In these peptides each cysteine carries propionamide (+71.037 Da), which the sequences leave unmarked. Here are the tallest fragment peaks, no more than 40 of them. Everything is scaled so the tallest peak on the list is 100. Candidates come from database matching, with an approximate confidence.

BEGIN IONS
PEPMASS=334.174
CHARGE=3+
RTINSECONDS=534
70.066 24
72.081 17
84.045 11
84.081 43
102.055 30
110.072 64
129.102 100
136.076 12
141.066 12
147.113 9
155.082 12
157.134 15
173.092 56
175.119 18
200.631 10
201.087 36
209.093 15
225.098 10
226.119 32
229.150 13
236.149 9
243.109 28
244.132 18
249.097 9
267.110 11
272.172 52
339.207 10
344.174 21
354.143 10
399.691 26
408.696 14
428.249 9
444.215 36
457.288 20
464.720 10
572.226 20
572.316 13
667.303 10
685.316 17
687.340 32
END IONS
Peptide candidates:
1. IAEDDGKPR (0.99)
PTMs: none
Theoretical neutral mass: 999.4985 Da
Share of listed intensity explained: 40%
Cleavages seen: 7 of 8
Source protein: Dystroglycan 1 (DAG1, O18738)
Location: 681-689
Precursor neutral mass: 999.500 Da
Order not fixed by the main ion series: G6-K7
Annotation: {"70.07": "immonium P", "84.05": "immonium E-H2O", "84.08": "immonium K-NH3", "102.06": "immonium E", "157.13": "a2", "175.12": "y1", "229.15": "y4^2+", "272.17": "y2", "344.17": "y6^2+", "399.69": "y7-H2O^2+", "408.70": "y7^2+", "444.22": "y8^2+", "457.29": "y4", "572.32": "y5", "687.34": "y6"}

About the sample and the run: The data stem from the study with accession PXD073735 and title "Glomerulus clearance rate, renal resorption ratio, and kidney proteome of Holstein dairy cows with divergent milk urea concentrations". Origin (species): Bos taurus. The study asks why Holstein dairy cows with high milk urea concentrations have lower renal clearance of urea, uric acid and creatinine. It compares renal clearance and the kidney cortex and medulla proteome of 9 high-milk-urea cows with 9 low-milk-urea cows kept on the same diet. The sample: strain: German Holstein; material: kidney cortex and medulla; medium: total mixed ration, 15% crude protein. The proteins were cleaved with trypsin. Instrument | Q Exactive HF.